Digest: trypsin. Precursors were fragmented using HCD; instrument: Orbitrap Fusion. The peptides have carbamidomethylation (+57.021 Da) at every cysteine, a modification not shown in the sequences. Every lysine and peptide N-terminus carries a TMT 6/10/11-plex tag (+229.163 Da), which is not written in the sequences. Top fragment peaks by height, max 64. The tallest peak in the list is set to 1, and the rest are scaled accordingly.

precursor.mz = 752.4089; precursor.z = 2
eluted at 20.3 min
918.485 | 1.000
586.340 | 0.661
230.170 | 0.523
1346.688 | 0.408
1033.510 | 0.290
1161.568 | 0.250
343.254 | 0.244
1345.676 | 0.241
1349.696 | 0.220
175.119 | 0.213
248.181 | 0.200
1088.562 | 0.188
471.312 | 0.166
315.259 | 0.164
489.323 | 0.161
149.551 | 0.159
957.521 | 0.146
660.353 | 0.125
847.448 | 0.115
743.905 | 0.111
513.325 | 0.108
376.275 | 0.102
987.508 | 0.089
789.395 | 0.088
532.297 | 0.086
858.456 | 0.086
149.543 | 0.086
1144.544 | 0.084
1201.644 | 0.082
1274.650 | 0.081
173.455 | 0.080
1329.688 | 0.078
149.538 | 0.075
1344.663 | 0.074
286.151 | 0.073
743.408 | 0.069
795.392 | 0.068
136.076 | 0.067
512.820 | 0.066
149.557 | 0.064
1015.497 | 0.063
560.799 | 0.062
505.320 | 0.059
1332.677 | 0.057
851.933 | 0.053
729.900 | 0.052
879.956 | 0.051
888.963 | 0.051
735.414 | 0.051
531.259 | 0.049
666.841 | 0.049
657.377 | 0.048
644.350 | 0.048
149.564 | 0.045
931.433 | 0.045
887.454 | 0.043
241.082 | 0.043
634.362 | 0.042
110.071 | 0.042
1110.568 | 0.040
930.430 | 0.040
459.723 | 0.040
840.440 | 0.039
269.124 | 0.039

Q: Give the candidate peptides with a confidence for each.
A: IQN[Deamidated]AGGSVMIQR 0.99

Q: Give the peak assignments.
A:
y1	175.119
whole tag	230.170
y2-NH3	286.151
a1	315.259
b1	343.254
b2	471.312
b3	586.340
b4	657.377
parent-H2O++	743.408
parent-NH3++	743.905
b7-H2O	840.440
y8	847.448
b7	858.456
y9	918.485
b8	957.521
y10-H2O	1015.497
y10	1033.510
b9	1088.562
y11-NH3	1144.544
y11	1161.568
b10	1201.644

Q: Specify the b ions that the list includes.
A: b1, b2, b3, b4, b7, b8, b9 and b10.